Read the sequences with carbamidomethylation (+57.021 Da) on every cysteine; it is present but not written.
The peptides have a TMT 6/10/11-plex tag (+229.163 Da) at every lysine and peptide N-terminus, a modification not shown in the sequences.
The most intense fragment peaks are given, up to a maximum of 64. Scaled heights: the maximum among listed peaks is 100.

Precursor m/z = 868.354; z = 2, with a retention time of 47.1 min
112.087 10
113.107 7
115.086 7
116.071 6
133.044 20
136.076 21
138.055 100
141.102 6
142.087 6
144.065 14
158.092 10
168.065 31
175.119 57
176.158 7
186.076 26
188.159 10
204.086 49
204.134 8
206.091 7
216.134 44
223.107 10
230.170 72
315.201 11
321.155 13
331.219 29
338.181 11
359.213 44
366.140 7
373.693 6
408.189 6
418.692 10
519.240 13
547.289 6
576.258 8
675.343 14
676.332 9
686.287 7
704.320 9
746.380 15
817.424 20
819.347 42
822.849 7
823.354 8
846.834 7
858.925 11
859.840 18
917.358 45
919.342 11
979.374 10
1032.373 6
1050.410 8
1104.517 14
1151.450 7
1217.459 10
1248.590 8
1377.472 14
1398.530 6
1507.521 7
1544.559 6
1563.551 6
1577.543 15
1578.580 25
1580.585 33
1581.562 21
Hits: {"ECGQDCATCSYR": "confident, 99%"}
PTMs: only the fixed ones
Monoisotopic mass: 1734.6963 Da
Bond coverage: 10 of 11
Measured neutral mass: 1734.693 Da
Termini: one end was not made by the enzyme
Peak assignments:
112.087 10 immonium R-NH3
113.107 7 n/a
115.086 7 n/a
116.071 6 n/a
133.044 20 immonium C(cam)
136.076 21 immonium Y
138.055 100 n/a
141.102 6 n/a
142.087 6 n/a
144.065 14 n/a
158.092 10 y(1)-NH3
168.065 31 n/a
175.119 57 y(1)
176.158 7 n/a
186.076 26 n/a
188.159 10 n/a
204.086 49 n/a
204.134 8 n/a
206.091 7 n/a
216.134 44 n/a
223.107 10 n/a
230.170 72 intact tag
315.201 11 n/a
321.155 13 y(2)-NH3
331.219 29 a(1)
338.181 11 y(2)
359.213 44 b(1)
366.140 7 n/a
373.693 6 n/a
408.189 6 y(3)-NH3
418.692 10 n/a
519.240 13 b(2)
547.289 6 n/a
576.258 8 b(3)
675.343 14 n/a
676.332 9 n/a
686.287 7 y(5)
704.320 9 b(4)
746.380 15 n/a
817.424 20 n/a
819.347 42 b(5)
822.849 7 n/a
823.354 8 n/a
846.834 7 n/a
858.925 11 n/a
859.840 18 p-NH3++
917.358 45 y(7)
919.342 11 n/a
979.374 10 b(6)
1032.373 6 y(8)
1050.410 8 b(7)
1104.517 14 n/a
1151.450 7 b(8)
1217.459 10 y(10)
1248.590 8 n/a
1377.472 14 y(11)
1398.530 6 b(10)
1507.521 7 n/a
1544.559 6 b(11)-NH3
1563.551 6 n/a
1577.543 15 n/a
1578.580 25 n/a
1580.585 33 n/a
1581.562 21 n/a

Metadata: The sample was prepared from Canis lupus familiaris. Enzymatic digestion was performed using trypsin. The instrument was Q Exactive Plus.